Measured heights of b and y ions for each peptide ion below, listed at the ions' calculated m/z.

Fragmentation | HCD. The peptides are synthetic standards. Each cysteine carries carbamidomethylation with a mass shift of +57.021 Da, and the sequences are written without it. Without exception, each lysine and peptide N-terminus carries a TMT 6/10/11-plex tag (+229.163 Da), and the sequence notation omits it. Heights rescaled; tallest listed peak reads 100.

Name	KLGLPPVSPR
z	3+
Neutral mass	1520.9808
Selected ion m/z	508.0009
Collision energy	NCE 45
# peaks
175.119 = 29 = y1
272.172 = 21 = y2
278.166 = 9 = y5²⁺
294.218 = 27 = b1²⁺
326.692 = 5 = y6²⁺
350.760 = 22 = b2²⁺
359.204 = 14 = y3
379.270 = 100 = b3²⁺
435.812 = 97 = b4²⁺
458.272 = 10 = y4
484.339 = 13 = b5²⁺
555.325 = 46 = y5
582.399 = 2 = b7²⁺
587.428 = 18 = b1
652.378 = 57 = y6
700.512 = 9 = b2
757.534 = 24 = b3
765.462 = 4 = y7
822.483 = 15 = y8
870.618 = 11 = b4
935.567 = 14 = y9

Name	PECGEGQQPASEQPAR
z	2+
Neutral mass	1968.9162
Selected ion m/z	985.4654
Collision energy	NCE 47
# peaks
175.119 = 100 = y1
246.156 = 7 = y2
327.223 = 4 = b1
343.209 = 65 = y3
456.266 = 71 = b2
471.267 = 47 = y4
600.310 = 11 = y5
616.296 = 36 = b3
673.318 = 28 = b4
687.342 = 9 = y6
758.379 = 3 = y7
802.360 = 51 = b5
855.432 = 36 = y8
859.382 = 26 = b6
983.490 = 6 = y9
987.440 = 38 = b7
1115.499 = 24 = b8
1168.571 = 16 = y11
1354.635 = 3 = y13
1514.665 = 5 = y14

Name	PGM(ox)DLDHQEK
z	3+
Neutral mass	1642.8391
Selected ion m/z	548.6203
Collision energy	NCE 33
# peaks
317.192 = 5 = y3²⁺
376.276 = 47 = y1
385.722 = 95 = y4²⁺
443.235 = 11 = y5²⁺
499.777 = 42 = y6²⁺
505.318 = 100 = y2
506.242 = 37 = b7²⁺
531.280 = 5 = b3
570.271 = 32 = b8²⁺
633.377 = 89 = y3
634.793 = 11 = b9²⁺
646.307 = 32 = b4
759.391 = 5 = b5
770.436 = 11 = y4
874.418 = 47 = b6
1011.477 = 5 = b7

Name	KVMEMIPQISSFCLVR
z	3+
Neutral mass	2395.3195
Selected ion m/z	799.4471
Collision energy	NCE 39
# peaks
175.119 = 10 = y1
274.187 = 2 = y2
294.218 = 3 = b1²⁺
343.752 = 5 = b2²⁺
387.271 = 2 = y3
409.272 = 11 = b3²⁺
473.793 = 100 = b4²⁺
539.314 = 87 = b5²⁺
547.302 = 3 = y4
587.428 = 5 = b1
595.856 = 26 = b6²⁺
603.819 = 3 = y10²⁺
644.382 = 1 = b7²⁺
686.497 = 3 = b2
694.370 = 3 = y5
708.411 = 4 = b8²⁺
781.403 = 4 = y6
817.537 = 3 = b3
868.435 = 16 = y7
946.580 = 13 = b4
981.519 = 11 = y8
1077.620 = 12 = b5
1109.577 = 5 = y9
1111.611 = 1 = b15²⁺
1190.704 = 5 = b6
1206.630 = 29 = y10
1319.714 = 1 = y11

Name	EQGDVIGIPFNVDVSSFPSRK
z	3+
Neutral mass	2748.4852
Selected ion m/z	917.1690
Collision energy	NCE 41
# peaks
358.734 = 3 = y4²⁺
359.213 = 22 = b1
376.276 = 24 = y1
432.269 = 3 = y5²⁺
475.785 = 2 = y6²⁺
487.271 = 12 = b2
519.301 = 3 = y7²⁺
532.377 = 2 = y2
544.293 = 5 = b3
568.835 = 19 = y8²⁺
619.409 = 3 = y3
626.348 = 2 = y9²⁺
659.320 = 100 = b4
675.883 = 1 = y10²⁺
716.462 = 10 = y4
732.904 = 2 = y11²⁺
758.388 = 52 = b5
806.438 = 2 = y12²⁺
854.965 = 10 = y13²⁺
863.530 = 4 = y5
871.472 = 17 = b6
928.494 = 63 = b7
950.562 = 4 = y6
996.559 = 1 = y16²⁺
1037.594 = 11 = y7
1041.578 = 18 = b8
1136.662 = 12 = y8
1251.689 = 7 = y9
1350.758 = 3 = y10
1464.801 = 3 = y11
1611.869 = 1 = y12
1708.922 = 5 = y13